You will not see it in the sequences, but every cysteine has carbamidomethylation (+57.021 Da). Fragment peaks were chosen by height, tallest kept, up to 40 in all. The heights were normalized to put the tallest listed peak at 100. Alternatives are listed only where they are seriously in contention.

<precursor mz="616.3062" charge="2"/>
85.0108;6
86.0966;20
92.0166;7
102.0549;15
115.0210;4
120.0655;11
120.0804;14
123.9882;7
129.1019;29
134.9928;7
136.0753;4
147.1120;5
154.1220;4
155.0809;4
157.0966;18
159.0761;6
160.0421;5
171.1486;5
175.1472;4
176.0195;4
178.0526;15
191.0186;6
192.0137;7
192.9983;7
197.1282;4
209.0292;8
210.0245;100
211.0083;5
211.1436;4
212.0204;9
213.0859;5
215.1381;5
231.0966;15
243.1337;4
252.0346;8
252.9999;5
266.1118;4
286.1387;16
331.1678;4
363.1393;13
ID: GVEIEGPLSTET
How sure: long shot, 35%
Next best: something else [likely, 65%]
Fragment matches: 129.1019 a2, 86.0966 L/I immonium, 157.0966 b2, 286.1387 b3, 102.0549 y1-H2O, 231.0966 y2-H2O, 120.0655 y1

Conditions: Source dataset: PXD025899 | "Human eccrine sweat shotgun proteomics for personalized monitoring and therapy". The origin of the sample is Homo sapiens. Conditions of this sample: material: eccrine sweat; clinical group: healthy. Proteins were digested with trypsin. Mass spectrometer: Q Exactive Plus. Multiply charged fragments may be listed at their singly charged m/z, since the data were charge-deconvoluted.